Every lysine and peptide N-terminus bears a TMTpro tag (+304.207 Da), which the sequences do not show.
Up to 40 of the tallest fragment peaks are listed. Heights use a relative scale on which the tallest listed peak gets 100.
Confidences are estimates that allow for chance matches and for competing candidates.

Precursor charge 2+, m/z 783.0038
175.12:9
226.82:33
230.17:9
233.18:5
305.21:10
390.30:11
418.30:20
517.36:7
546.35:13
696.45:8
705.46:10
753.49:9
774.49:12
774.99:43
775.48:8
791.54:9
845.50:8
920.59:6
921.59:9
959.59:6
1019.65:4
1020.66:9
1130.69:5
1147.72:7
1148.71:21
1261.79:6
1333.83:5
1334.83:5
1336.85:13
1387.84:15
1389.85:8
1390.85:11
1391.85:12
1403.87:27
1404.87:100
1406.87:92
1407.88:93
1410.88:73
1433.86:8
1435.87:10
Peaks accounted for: 175.12 y(1) +R | 791.54 y(4) +AIK | 920.59 y(5) +E | 1019.65 y(6) +V | 1147.72 y(7) +Q | 418.30 b(1) +L | 546.35 b(2) +Q | 845.50 b(5) +VEA | 1130.69 y(7)-NH3 | 390.30 a(1) | 774.49 p-NH3++ | 305.21 whole tag
Peptide matches:
  LQVEAIKR (fairly high, 90%)
Chemical formula: C58[13C]14H127N15[15N]4O18; Monoisotopic mass: 1563.9958 Da; Cleavages seen: 6 of 7; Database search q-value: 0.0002; Neutral mass: 1563.993 Da; Residues whose order the peaks leave open: I6-K7

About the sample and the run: Enzymatic digestion was performed using trypsin. The measurements were made on Orbitrap Fusion Lumos.